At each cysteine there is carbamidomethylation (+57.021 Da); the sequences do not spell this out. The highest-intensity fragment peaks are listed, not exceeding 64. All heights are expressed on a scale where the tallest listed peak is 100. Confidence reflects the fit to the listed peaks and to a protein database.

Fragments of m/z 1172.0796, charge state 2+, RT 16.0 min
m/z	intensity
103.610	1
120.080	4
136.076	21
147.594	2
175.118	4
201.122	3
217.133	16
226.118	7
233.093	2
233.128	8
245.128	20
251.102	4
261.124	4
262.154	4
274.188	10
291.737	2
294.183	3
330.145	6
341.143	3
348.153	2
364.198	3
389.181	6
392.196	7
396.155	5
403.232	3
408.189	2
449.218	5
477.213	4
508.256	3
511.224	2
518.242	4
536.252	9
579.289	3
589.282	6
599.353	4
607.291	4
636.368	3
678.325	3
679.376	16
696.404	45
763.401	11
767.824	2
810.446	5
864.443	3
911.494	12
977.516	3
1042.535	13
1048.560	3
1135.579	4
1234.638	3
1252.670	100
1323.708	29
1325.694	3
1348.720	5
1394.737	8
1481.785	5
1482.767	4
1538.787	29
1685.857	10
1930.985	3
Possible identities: {"YSYPFFGSAAPIMTNPPVEVR": 0.99}
Precursor mass error: +1.8 ppm | Bonds covered: 16 of 20 | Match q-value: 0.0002 | Measured neutral mass: 2342.145 Da | Residues the ladder does not order: Y1-S2, Y3-P4, P11-I12, P17-V18
Labelled peaks:
103.610	1	?
120.080	4	F immonium
136.076	21	Y immonium
147.594	2	?
175.118	4	y1
201.122	3	?
217.133	16	int(PF-CO)
226.118	7	?
233.093	2	b2-H2O
233.128	8	int(YP-CO)
245.128	20	int(PF)
251.102	4	b2
261.124	4	int(YP)
262.154	4	?
274.188	10	y2
291.737	2	?
294.183	3	int(PPV)
330.145	6	int(SYP-H2O)
341.143	3	?
348.153	2	int(SYP)
364.198	3	?
389.181	6	?
392.196	7	int(PFF)
396.155	5	b3-H2O
403.232	3	y3
408.189	2	int(YPF)
449.218	5	int(PFFG)
477.213	4	?
508.256	3	?
511.224	2	b4
518.242	4	?
536.252	9	int(PFFGS)
579.289	3	?
589.282	6	?
599.353	4	y5
607.291	4	int(PFFGSA)
636.368	3	?
678.325	3	?
679.376	16	y6-NH3
696.404	45	y6
763.401	11	?
767.824	2	?
810.446	5	y7
864.443	3	?
911.494	12	y8
977.516	3	?
1042.535	13	y9
1048.560	3	?
1135.579	4	?
1234.638	3	y11-H2O
1252.670	100	y11
1323.708	29	y12
1325.694	3	?
1348.720	5	?
1394.737	8	y13
1481.785	5	y14
1482.767	4	?
1538.787	29	y15
1685.857	10	y16
1930.985	3	?

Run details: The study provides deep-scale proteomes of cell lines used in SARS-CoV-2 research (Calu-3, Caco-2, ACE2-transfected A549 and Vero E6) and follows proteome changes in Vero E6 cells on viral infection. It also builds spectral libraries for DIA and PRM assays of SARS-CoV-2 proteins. The proteins were cleaved with trypsin. Source instrument: Orbitrap Fusion Lumos.